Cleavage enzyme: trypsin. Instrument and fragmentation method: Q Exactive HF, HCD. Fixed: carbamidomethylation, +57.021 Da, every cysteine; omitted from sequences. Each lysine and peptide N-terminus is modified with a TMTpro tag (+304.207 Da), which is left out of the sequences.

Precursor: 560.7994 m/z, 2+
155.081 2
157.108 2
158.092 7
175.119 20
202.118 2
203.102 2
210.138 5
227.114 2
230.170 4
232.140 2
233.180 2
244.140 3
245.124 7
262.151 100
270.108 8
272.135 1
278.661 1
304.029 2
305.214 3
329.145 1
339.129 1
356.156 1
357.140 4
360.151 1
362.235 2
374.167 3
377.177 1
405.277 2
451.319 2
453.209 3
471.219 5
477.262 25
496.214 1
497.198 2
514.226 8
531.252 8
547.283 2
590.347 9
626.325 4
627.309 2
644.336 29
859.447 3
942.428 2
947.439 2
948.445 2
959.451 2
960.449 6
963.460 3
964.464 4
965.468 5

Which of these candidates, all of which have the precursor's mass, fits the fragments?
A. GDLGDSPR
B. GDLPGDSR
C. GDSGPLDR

It is B, GDLPGDSR.

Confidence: 0.99
Peak annotations: 155.081 internal PG, 157.108 y1-H2O, 158.092 y1-NH3, 175.119 y1, 244.140 y2-H2O, 245.124 y2-NH3, 262.151 y2, 270.108 internal PGD, 305.214 tag ion, 357.140 internal PGDS, 360.151 y3-NH3, 362.235 b1, 377.177 y3, 477.262 b2, 514.226 y5-NH3, 531.252 y5, 590.347 b3, 626.325 y6-H2O, 627.309 y6-NH3, 644.336 y6, 859.447 b6